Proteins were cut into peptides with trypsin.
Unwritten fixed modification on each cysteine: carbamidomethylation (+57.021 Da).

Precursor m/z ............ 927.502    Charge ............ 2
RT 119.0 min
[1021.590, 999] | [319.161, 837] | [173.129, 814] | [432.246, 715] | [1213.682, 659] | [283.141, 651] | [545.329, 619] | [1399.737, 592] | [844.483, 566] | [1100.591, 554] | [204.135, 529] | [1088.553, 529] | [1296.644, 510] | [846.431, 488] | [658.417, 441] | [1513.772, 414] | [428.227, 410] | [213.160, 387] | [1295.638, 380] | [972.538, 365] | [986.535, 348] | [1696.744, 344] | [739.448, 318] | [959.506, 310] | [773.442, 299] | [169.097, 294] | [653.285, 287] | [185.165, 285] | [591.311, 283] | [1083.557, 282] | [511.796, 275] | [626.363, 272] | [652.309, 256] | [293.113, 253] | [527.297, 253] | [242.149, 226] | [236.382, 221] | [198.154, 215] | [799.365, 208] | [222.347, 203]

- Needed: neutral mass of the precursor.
  Result 1852.989 Da; calc: (m/z − 1.00728) × 2.

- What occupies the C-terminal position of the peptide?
  Lysine, K.

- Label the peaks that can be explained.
  204.14 y2, 319.16 y3, 432.25 y4, 545.33 y5, 658.42 y6, 773.44 y7, 844.48 y8, 972.54 y9, 1100.59 y10, 1213.68 y11, 1399.74 y13, 213.16 b2, 185.17 a2, 242.15 int. LQ

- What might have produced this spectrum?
  1) VLQNGELQQADILIDGK (0.99)

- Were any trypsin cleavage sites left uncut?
  None were missed.

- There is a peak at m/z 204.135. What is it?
  You are looking at y2 at m/z 204.135, which corresponds to the last 2 residues (GK), charge 1+.

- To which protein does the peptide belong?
  Dihydroorotase (pyrC, P65905), residues 9 to 25.